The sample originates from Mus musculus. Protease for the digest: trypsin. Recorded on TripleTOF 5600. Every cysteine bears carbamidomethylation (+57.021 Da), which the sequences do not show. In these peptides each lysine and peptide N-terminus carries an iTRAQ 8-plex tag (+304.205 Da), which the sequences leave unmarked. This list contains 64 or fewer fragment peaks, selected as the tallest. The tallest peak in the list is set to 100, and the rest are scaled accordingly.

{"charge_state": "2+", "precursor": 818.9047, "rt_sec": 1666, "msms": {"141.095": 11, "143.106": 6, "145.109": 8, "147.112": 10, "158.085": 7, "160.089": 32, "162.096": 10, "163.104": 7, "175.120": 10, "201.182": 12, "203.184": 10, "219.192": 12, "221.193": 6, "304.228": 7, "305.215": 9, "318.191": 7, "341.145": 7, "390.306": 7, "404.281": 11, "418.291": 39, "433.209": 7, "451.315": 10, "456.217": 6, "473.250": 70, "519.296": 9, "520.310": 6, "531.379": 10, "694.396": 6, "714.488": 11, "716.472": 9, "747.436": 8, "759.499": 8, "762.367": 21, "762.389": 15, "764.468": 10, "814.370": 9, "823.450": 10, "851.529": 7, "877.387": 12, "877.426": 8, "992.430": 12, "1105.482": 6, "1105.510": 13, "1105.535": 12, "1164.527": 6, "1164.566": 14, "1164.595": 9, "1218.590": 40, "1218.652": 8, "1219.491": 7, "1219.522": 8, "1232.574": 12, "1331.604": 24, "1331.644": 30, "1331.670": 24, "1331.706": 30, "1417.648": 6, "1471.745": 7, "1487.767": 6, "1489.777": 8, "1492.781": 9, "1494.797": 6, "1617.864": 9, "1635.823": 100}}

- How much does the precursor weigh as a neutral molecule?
  Using (m/z − 1.00728) × 2, the mass is 1635.795 Da.

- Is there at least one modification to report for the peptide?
  No.

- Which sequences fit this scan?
  LFEEPEDPSNR
Confidence: very high

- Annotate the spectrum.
  175.12 -> y1, 390.31 -> a1, 418.29 -> b1, 456.22 -> y4-NH3, 473.25 -> y4, 694.40 -> b3, 814.37 -> y7, 823.45 -> b4, 1164.57 -> b7, 1219.52 -> y10

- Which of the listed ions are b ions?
  b1, b3, b4 and b7.

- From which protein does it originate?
  Serine/threonine-protein phosphatase 2A 55 kDa regulatory subunit B gamma isoform (Ppp2r2c, Q8BG02), residues 264 to 274 (other genes whose proteins hold it: 1).

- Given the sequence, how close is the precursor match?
  The m/z should be 818.9096 in theory, so the error is -6.0 ppm.